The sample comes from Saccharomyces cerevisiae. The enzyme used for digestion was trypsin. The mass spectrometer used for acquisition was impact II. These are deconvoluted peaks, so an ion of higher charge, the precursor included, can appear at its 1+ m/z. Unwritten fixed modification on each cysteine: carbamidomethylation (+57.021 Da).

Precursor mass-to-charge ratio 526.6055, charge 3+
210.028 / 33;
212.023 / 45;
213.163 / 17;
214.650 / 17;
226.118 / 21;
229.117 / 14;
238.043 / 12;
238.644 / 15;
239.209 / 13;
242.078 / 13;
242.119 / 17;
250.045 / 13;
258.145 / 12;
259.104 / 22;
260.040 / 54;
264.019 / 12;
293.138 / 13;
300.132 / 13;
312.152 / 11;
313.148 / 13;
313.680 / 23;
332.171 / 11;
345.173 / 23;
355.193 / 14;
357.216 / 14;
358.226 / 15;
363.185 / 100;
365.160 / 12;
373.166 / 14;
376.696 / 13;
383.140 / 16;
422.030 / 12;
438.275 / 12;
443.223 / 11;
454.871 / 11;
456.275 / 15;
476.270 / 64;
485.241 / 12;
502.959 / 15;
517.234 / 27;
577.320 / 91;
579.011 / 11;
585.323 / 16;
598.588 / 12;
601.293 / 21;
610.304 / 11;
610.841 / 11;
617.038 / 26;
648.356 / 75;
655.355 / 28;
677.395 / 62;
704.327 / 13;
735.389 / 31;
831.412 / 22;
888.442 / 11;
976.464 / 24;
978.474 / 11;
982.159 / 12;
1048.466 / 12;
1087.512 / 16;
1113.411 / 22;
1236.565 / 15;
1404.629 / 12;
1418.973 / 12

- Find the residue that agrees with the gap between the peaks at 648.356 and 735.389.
  The interval measures 87.033 and matches serine (S), residue mass 87.032.

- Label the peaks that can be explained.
  363.19 = y3 | 476.27 = y4 | 238.64 = y4^2 | 577.32 = y5 | 648.36 = y6 | 735.39 = y7 | 213.16 = b2 | 357.22 = b4 | 456.28 = b5 | 585.32 = b6 | 258.15 = y2-18 | 345.17 = y3-18 | 831.41 = y8-18 | 888.44 = y9-18 | 976.46 = y10-17 | 438.28 = b5-18 | 259.10 = int SGN

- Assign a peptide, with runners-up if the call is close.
  #1 VLGSVESGNSATISEK [99%]

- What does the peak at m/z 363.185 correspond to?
  m/z 363.185 is y3: the last 3 residues (SEK), charge 1+.

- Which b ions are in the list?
  b2, b4, b5 and b6.

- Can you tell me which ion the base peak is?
  Peak m/z 363.185 -> y3: the last 3 residues (SEK), charge 1+.

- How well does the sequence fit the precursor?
  Error in ppm: +0.2 (calculated m/z 526.6054).